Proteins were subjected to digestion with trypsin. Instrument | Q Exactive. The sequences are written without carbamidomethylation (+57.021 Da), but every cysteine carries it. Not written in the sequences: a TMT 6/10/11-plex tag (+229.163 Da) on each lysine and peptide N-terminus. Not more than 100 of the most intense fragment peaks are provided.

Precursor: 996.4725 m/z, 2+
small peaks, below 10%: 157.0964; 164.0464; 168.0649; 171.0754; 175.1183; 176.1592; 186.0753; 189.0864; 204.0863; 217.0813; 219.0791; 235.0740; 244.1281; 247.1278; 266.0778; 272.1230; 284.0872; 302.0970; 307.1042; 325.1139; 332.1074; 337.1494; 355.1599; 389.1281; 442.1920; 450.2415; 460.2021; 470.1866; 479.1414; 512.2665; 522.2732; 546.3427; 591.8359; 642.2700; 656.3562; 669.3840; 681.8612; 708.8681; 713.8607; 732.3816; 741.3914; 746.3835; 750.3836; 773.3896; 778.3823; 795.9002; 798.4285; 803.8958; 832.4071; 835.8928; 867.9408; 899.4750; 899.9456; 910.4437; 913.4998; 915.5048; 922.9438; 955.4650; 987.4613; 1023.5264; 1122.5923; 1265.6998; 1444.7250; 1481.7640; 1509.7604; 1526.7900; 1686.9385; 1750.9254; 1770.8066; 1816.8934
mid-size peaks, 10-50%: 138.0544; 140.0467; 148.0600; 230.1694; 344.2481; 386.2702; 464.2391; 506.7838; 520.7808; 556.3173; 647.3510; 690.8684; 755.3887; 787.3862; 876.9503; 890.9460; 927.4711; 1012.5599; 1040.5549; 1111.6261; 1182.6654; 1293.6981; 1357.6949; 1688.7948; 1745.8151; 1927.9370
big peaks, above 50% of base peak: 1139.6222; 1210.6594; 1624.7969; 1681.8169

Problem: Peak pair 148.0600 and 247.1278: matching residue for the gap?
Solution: Observed difference: 99.0678. Matching residue: valine (V). Residue mass: 99.0684.

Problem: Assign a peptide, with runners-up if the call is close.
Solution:
#1 RPGEEEIVAM[+15.9949]SEDGVE 99%

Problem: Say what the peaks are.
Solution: y1 (148.06), cleaved tag (230.17), y2 (247.13), internal DGV (272.12), internal EDG-H2O (284.09), internal EDG (302.10), internal SED (332.11), b1 (386.27), internal SEDG (389.13), internal M[+15.9949]SED (479.14), b4 (669.38), b11-H2O 2+ (713.86), b12-H2O 2+ (778.38), b12 2+ (787.39), b5 (798.43), b13-H2O 2+ (835.89), a6 (899.48), b6-NH3 (910.44), b15 2+ (922.94), b6 (927.47), prec-H2O 2+ (987.46), a7 (1012.56), b7-NH3 (1023.53), b7 (1040.55), a8 (1111.63), b8-NH3 (1122.59), b8 (1139.62), a9 (1182.67), b9 (1210.66), b10-CH4SO (1293.70), b10 (1357.69), b11 (1444.73), b12-CH4SO (1509.76), b13-CH4SO (1624.80), b14-CH4SO (1681.82), b13 (1688.79), b14 (1745.82)

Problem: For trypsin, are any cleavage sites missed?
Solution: Missed cleavages: none.

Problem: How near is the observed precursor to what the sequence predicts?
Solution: The m/z should be 996.4751 in theory, so the error is -2.6 ppm.

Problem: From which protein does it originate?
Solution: Calponin-homology (CH) domain-containing protein (NEMVEDRAFT_v1g239614, A7RNL3), residues 2869 to 2884.